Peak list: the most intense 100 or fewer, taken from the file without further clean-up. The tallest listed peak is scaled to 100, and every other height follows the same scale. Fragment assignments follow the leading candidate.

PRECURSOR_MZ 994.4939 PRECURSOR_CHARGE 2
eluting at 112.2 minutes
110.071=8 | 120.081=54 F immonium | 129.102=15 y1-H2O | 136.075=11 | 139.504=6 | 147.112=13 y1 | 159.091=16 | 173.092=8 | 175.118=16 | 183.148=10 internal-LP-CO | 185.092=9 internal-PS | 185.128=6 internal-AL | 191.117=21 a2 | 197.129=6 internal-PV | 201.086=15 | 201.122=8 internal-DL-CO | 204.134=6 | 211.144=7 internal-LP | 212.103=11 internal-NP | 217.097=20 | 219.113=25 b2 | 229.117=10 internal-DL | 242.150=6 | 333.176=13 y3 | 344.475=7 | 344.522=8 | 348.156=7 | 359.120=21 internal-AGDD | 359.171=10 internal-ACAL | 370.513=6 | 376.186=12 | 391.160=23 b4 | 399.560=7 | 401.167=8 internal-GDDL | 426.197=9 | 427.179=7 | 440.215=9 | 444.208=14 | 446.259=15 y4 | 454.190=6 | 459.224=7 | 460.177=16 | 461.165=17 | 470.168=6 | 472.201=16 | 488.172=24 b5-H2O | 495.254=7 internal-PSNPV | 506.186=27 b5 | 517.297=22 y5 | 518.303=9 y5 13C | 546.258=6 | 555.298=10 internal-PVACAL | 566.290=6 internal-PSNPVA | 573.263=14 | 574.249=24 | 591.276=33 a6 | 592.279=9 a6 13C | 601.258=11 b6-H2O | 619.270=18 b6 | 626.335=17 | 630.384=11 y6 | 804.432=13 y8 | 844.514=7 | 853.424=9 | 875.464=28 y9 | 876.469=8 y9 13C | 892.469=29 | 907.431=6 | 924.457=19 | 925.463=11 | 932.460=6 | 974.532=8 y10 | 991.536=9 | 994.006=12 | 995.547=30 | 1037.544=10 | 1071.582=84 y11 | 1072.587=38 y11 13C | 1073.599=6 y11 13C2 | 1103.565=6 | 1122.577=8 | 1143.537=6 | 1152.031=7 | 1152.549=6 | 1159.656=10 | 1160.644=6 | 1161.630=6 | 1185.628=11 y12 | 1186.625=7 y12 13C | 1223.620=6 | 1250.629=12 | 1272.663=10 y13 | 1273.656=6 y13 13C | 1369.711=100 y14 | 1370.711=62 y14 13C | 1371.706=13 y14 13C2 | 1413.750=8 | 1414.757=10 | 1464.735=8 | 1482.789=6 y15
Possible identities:
  FAGDDLPSNPVACALAIADK (confidence 0.99)
Calculated monoisotopic mass: 1986.9721 Da
Mass error: +0.6 ppm
Intensity explained: 60%
Backbone bonds with an ion: 15 of 19
Precursor neutral mass: 1986.973 Da
Residues whose order the peaks leave open: F1-A2, G3-D4, C13-A14, A18-D19

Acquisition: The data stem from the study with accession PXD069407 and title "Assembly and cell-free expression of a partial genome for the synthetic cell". Sample details: material: cell-free expression reaction (PURE system); time: 16 h at 37 °C; extract: tryptic digest. Protease used: trypsin. Instrument used: Q Exactive.